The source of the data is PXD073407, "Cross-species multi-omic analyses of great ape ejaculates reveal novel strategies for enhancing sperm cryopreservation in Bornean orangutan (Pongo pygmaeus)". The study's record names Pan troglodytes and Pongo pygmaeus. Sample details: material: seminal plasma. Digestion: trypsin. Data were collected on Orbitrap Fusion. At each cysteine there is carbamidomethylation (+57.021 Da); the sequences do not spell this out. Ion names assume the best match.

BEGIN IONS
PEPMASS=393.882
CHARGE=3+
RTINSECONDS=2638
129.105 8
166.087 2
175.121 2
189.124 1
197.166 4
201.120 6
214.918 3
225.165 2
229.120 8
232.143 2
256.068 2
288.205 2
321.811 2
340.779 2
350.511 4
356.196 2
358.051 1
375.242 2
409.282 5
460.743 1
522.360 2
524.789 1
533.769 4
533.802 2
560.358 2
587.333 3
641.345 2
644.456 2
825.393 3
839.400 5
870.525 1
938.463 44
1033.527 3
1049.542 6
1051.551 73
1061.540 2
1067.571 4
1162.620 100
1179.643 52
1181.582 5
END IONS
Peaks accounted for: nothing assigned
Putative peptide: not identified
Neutral mass: 1178.624 Da